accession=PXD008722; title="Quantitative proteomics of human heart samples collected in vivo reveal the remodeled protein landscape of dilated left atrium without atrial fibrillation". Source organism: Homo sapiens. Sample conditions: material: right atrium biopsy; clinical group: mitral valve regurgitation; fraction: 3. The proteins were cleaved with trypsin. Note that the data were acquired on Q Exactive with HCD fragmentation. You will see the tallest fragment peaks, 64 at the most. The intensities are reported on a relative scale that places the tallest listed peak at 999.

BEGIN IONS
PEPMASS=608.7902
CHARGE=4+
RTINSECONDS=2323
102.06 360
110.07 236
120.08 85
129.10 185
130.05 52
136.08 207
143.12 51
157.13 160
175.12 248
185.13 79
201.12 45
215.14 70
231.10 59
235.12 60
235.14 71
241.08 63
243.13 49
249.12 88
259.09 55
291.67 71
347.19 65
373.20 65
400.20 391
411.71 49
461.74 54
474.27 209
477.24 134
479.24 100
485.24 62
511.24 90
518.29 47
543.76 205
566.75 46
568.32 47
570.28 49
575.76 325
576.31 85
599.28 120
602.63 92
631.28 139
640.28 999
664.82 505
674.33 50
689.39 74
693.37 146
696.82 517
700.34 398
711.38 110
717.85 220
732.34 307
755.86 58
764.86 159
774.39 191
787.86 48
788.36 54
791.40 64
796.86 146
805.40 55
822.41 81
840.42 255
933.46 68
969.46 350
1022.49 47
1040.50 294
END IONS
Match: YVHPLTEEAIEEM[+15.9949]ERDGLER 99%
Modified residues: oxidation on M13
Calculated monoisotopic mass: 2431.1326 Da
Bonds covered: 11 of 19
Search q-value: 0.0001
Species: Homo sapiens
Measured neutral mass: 2431.132 Da
Order not fixed by the main ion series: Y1-H3, P4-T6, M13-E14, R15-D16, G17-E19
Assignments:
102.06: E immonium
110.07: H immonium
136.08: Y immonium
157.13: AI-CO internal
175.12: y1
185.13: AI internal
215.14: LT internal
231.10: TE internal
235.12: HP internal
235.14: a2
241.08: EE-H2O internal
243.13: IE internal
259.09: EE internal
347.19: b6-H2O^2
373.20: y6^2
400.20: b3
411.71: b7-H2O^2
474.27: y4
479.24: b4-H2O
485.24: b8^2
511.24: y8^2
543.76: y9-CH4SO^2
566.75: y9-H2O^2
570.28: PLTEE internal
575.76: y9^2
631.28: y10-H2O^2
640.28: y10^2
664.82: y11-CH4SO^2
693.37: b6-H2O
696.82: y11^2
700.34: y12-CH4SO^2
711.38: b6
732.34: y12^2
764.86: y13-CH4SO^2
787.86: y13-H2O^2
788.36: y13-H2O^2 13C
796.86: y13^2
822.41: b7-H2O
840.42: b7
969.46: b8
1022.49: b9-H2O
1040.50: b9